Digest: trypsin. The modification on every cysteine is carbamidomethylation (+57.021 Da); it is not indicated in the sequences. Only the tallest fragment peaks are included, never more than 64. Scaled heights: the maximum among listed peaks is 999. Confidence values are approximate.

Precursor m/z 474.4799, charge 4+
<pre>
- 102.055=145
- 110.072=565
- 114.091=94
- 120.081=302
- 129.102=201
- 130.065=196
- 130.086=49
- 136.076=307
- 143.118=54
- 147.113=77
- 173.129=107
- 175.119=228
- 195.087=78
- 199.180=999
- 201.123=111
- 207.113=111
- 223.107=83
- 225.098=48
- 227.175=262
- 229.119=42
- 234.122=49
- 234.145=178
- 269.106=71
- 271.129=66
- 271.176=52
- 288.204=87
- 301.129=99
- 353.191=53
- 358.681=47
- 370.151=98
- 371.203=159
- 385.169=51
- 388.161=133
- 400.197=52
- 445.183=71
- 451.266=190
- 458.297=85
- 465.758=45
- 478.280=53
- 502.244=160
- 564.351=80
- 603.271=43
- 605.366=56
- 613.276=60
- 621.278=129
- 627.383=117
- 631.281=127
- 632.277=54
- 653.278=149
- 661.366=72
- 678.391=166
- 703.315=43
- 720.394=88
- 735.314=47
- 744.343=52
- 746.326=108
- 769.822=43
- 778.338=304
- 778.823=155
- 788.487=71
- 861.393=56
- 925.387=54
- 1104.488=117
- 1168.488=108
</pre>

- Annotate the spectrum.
  199.180: a2, 110.072: imm. H, 136.076: imm. Y, 120.081: imm. F, 227.175: b2, 129.102: y1-H2O, 234.145: y2, 502.244: y4, 371.203: y3, 653.278: y10++, 102.055: imm. E, 388.161: internal-SYH, 621.278: y10-CH4SO++, 631.281: y5, 1104.488: y9-CH4SO, 201.123: internal-LS, 1168.488: y9, 173.129: internal-LS-CO, 301.129: internal-YH, 370.151: internal-SYH-H2O, 195.087: internal-HG, 147.113: y1, 269.106: internal-MH, 445.183: internal-SYHG, 613.276: y5-H2O, 861.393: y7-CH4SO, 925.387: y7, 353.191: y3-H2O, 130.086: y1-NH3, 225.098: internal-HS

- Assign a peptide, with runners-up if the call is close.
  LLLSYHGWM(ox)FEMHSK
Probability correct: 99%

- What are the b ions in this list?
  b2.